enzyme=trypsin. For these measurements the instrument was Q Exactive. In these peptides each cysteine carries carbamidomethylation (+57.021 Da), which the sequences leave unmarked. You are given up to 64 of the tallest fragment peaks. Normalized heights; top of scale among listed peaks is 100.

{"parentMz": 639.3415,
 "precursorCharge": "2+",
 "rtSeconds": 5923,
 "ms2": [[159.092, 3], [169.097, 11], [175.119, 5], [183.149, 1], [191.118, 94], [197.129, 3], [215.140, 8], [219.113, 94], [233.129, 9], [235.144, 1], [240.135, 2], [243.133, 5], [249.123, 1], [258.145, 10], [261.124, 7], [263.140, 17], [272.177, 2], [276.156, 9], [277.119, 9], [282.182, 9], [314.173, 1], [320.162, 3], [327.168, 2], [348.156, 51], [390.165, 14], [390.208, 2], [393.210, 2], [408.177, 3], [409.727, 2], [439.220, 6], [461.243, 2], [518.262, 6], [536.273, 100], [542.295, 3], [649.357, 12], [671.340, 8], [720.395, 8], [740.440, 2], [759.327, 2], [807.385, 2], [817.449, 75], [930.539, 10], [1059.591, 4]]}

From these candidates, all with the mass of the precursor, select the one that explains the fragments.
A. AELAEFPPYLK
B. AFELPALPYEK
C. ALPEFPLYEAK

Option: B; peptide: AFELPALPYEK. Totals of matched b and y ions: 1 for A, 10 for B and 2 for C.

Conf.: 99%
Ions assigned:
* 169.097 = internal-PA
* 191.118 = a2
* 215.140 = internal-EL-CO
* 219.113 = b2
* 233.129 = internal-PY-CO
* 243.133 = internal-EL
* 249.123 = internal-FE-CO
* 258.145 = y2-H2O
* 261.124 = internal-PY
* 276.156 = y2
* 277.119 = internal-FE
* 282.182 = internal-LPA
* 320.162 = a3
* 348.156 = b3
* 390.165 = internal-PYE
* 439.220 = y3
* 461.243 = b4
* 518.262 = y4-H2O
* 536.273 = y4
* 542.295 = internal-PALPY
* 649.357 = y5
* 671.340 = internal-PALPYE
* 720.395 = y6
* 817.449 = y7
* 930.539 = y8